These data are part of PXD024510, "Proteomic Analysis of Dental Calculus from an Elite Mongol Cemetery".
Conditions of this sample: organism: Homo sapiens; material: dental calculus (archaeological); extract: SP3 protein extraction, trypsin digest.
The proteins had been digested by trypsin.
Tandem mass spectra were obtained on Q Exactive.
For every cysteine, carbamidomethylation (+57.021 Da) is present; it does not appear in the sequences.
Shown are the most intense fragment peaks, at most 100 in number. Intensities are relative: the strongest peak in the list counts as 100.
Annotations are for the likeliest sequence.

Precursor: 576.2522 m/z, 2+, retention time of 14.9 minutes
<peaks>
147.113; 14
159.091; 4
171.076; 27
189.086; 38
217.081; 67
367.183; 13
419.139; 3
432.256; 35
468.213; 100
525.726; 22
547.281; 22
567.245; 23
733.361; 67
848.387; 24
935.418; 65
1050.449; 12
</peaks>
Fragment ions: 147.113: y(1) +K, 432.256: y(3) +RE, 547.281: y(4) +D, 733.361: y(5) +W, 367.183: y(5)^2+, 848.387: y(6) +D, 935.418: y(7) +S, 468.213: y(7)^2+, 1050.449: y(8) +D, 525.726: y(8)^2+, 217.081: b(2) +TD, 419.139: b(4) +SD, 189.086: a(2), 567.245: precursor-H2O^2+, 159.091: imm(W)
Candidates:
1. TDSDWDREK	very high
Elemental formula: C47H70N14O20; Monoisotopic mass: 1150.4891 Da; Precursor mass error: +0.7 ppm; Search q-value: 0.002; Precursor neutral mass: 1150.490 Da; Residues whose order the peaks leave open: R7-E8